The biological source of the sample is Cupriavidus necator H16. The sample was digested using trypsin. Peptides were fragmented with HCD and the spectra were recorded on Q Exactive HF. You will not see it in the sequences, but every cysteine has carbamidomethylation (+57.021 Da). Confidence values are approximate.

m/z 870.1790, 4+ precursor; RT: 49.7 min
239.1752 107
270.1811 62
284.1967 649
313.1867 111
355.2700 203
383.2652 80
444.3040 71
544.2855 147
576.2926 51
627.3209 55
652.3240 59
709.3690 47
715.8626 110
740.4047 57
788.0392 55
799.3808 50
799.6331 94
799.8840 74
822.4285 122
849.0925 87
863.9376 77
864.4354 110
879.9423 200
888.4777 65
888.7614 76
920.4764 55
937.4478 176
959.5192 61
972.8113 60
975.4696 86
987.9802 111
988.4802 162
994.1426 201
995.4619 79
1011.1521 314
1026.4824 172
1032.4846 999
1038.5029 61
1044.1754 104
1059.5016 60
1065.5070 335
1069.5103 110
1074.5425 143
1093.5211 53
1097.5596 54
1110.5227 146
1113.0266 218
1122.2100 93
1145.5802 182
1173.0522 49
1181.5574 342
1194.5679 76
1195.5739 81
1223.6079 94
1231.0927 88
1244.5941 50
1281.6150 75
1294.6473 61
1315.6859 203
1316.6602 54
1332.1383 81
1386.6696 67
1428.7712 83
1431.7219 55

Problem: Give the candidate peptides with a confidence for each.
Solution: LGLVN[Deamidated]GLM[Oxidation]TTVHSYTN[Deamidated]DQVLTDVYHEDLRR
Chance of being right: 95%

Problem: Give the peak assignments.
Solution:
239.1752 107 n/a
270.1811 62 internal-GLV
284.1967 649 b3+
313.1867 111 n/a
355.2700 203 a4+
383.2652 80 b4+
444.3040 71 y3+
544.2855 147 y8++
576.2926 51 n/a
627.3209 55 n/a
652.3240 59 y10++
709.3690 47 n/a
715.8626 110 n/a
740.4047 57 n/a
788.0392 55 y19+++
799.3808 50 y27++++
799.6331 94 y27++++ isotope
799.8840 74 y27++++ 2nd isotope
822.4285 122 y13++
849.0925 87 n/a
863.9376 77 n/a
864.4354 110 n/a
879.9423 200 y14++
888.4777 65 n/a
888.7614 76 n/a
920.4764 55 n/a
937.4478 176 y15++
959.5192 61 n/a
972.8113 60 n/a
975.4696 86 n/a
987.9802 111 y16++
988.4802 162 y16++ isotope
994.1426 201 y25+++
995.4619 79 n/a
1011.1521 314 n/a
1026.4824 172 n/a
1032.4846 999 y26+++
1038.5029 61 n/a
1044.1754 104 n/a
1059.5016 60 n/a
1065.5070 335 y27+++
1069.5103 110 y17++
1074.5425 143 n/a
1093.5211 53 n/a
1097.5596 54 n/a
1110.5227 146 n/a
1113.0266 218 y18++
1122.2100 93 y29+++
1145.5802 182 n/a
1173.0522 49 y19-NH3++
1181.5574 342 y19++
1194.5679 76 n/a
1195.5739 81 n/a
1223.6079 94 n/a
1231.0927 88 y20++
1244.5941 50 n/a
1281.6150 75 y21++
1294.6473 61 n/a
1315.6859 203 n/a
1316.6602 54 n/a
1332.1383 81 y22++
1386.6696 67 b25-H2O++
1428.7712 83 n/a
1431.7219 55 n/a